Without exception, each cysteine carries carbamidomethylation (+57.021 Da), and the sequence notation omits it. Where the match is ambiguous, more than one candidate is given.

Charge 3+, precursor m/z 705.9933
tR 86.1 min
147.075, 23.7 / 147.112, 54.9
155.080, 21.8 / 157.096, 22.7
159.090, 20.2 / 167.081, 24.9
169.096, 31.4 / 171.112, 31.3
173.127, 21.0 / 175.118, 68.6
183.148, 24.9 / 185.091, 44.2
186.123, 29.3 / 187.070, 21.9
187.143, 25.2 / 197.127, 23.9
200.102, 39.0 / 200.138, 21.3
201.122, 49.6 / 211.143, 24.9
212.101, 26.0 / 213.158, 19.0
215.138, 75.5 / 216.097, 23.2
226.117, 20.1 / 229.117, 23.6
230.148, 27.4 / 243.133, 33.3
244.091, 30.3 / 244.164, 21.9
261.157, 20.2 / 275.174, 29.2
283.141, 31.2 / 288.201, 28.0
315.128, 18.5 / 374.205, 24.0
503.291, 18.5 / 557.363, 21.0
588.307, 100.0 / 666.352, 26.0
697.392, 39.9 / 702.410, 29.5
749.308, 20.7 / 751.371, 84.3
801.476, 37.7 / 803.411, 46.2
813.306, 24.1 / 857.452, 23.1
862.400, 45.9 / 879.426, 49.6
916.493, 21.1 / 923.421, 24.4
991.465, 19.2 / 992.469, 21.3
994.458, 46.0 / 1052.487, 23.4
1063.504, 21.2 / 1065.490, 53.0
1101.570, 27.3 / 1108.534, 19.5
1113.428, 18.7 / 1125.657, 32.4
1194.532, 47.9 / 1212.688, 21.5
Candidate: TKFDQMTAQADQYGNELR [very likely, 90%]
Mods: none
Formula: C89H138N26O32S
Calculated monoisotopic mass: 2114.9691 Da
Matched intensity: 27%
Cleavages seen: 9 of 17
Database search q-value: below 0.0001
From protein: Intermediate filament protein ON3-like (LOC115585627, A0A671YCQ4)
Position in protein: 264-281
Taxon: Sparus aurata
Observed mass: 2114.958 Da
Fragment ions: y1 at 175.118; b2 at 230.148; y2 at 288.201; int QAD at 315.128; y5 at 588.307; y6 at 751.371; y7-NH3 at 862.400; y7 at 879.426; b8 at 923.421; y8 at 994.458; y9 at 1065.490

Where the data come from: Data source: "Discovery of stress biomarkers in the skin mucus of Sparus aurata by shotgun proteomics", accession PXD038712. Sample species: Sparus aurata. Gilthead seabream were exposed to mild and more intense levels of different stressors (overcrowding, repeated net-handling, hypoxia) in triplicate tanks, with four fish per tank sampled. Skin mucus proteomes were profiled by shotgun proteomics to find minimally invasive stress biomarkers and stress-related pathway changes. Sample conditions: material: skin mucus; treatment: hypoxia. Enzyme: trypsin. The measurements were made on Q Exactive.